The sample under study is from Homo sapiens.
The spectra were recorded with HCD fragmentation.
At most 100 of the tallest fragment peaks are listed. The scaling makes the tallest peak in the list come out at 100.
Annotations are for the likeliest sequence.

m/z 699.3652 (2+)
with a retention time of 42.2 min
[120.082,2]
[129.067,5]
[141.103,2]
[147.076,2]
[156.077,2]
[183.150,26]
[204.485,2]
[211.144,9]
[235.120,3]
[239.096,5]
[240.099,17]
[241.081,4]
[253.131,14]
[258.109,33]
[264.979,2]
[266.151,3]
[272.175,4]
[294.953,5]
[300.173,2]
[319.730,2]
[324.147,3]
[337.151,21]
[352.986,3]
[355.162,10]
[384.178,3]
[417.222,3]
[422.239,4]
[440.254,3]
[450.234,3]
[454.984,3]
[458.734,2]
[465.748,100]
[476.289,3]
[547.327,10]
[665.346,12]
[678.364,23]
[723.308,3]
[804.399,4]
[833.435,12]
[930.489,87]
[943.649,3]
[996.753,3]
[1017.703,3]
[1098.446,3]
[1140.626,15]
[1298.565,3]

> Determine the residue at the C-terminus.
H = histidine.

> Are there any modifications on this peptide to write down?
No modifications to list.

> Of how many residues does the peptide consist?
13 amino acid residues.

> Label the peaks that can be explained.
y1 156.077; y2 253.131; y6 665.346; y8 833.435; y8²⁺ 417.222; y9 930.489; y9²⁺ 465.748; y11 1140.626; b2 258.109; b3 355.162; y2-H2O 235.120; b2-H2O 240.099; b2-NH3 241.081; b3-H2O 337.151; b4-H2O 450.234; internal PL-CO 183.150; internal PL 211.144; internal PPA 266.151; internal PLPPA 476.289; internal PPAPLA 547.327

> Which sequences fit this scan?
#1 EQPLPPAPLAMPH, probability 0.99